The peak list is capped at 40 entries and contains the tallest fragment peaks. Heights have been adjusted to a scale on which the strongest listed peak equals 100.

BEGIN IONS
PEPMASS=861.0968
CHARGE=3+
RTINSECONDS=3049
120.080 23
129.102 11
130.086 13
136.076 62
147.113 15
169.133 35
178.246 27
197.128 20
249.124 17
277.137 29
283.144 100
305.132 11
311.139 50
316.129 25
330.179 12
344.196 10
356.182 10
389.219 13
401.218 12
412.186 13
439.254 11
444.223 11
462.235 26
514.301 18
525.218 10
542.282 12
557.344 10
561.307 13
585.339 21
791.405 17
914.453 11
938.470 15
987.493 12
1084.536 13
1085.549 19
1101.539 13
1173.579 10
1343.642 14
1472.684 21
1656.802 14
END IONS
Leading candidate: YFTPVFGLAIEGNAYFSNKPW[Dioxidation]K - 90%
Mods: dioxidation on W21 | Formula: C125H173N27O33 | Mass error: -0.1 ppm | Bonds covered: 11 of 21 | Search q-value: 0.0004
Peaks accounted for: immonium F = 120.080, y1-H2O = 129.102, y1-NH3 = 130.086, immonium Y = 136.076, y1 = 147.113, int. PV-CO = 169.133, int. PV = 197.128, int. FT = 249.124, a2 = 283.144, b2 = 311.139, int. PW[Dioxidation] = 316.129, int. SNK = 330.179, int. PVF = 344.196, int. FGLA = 389.219, int. PVFG = 401.218, b3 = 412.186, y3-H2O = 444.223, y3 = 462.235, int. PVFGL = 514.301, int. PVFGLA = 585.339, y6 = 791.405, y7 = 938.470, y17++ = 987.493, y19++ = 1085.549, y8 = 1101.539, y11 = 1343.642, y12 = 1472.684, y14 = 1656.802

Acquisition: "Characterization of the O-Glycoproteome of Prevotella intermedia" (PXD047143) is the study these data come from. Origin (species): Prevotella intermedia ATCC 25611 = DSM 20706. Recorded for this sample: strain: ATCC 25611. Digested with trypsin. Measurements were performed with Orbitrap Fusion Lumos as the instrument.